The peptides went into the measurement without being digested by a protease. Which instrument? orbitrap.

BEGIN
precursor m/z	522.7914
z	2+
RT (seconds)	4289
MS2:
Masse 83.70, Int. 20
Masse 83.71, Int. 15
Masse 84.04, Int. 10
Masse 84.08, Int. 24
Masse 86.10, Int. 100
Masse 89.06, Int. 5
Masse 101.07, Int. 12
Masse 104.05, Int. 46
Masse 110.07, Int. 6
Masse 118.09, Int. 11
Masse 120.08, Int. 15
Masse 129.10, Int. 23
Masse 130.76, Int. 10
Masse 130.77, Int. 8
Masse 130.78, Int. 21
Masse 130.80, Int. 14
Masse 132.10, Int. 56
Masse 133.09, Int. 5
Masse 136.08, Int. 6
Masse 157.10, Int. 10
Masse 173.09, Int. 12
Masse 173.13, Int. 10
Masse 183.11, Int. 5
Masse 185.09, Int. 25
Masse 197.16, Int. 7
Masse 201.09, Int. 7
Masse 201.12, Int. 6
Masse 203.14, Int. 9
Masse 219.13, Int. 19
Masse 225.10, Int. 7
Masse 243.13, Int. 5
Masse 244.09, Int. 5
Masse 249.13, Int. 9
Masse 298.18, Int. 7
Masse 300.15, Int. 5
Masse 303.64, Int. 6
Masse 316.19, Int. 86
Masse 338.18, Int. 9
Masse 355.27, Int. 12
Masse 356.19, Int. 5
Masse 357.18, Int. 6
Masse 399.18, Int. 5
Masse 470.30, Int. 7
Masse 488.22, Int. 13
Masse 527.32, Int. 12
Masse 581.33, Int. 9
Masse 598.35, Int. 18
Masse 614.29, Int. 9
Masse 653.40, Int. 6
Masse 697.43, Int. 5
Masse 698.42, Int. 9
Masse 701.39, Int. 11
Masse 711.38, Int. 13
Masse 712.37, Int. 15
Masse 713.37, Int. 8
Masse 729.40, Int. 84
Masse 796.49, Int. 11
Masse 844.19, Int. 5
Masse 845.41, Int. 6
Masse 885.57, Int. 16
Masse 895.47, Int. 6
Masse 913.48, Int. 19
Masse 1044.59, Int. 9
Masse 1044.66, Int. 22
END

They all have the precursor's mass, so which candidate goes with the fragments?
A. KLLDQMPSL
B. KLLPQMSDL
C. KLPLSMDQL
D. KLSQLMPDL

A, that is, KLLDQMPSL.

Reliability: 99%
Ions assigned:
86.10,imm. L/I
316.19,y_3
729.40,b_6
132.10,y_1
104.05,imm. M
185.09,internal-PS
84.08,imm. K-NH3
913.48,b_8
219.13,y_2
598.35,b_5
712.37,b_6-NH3
488.22,internal-LDQM
711.38,b_6-H2O
355.27,b_3
101.07,imm. Q
84.04,imm. Q-NH3
157.10,internal-PS-CO
581.33,b_5-NH3
298.18,y_3-H2O
470.30,b_4
357.18,internal-LDQ
895.47,b_8-H2O
201.12,y_2-H2O
244.09,internal-DQ
356.19,b_6-H2O++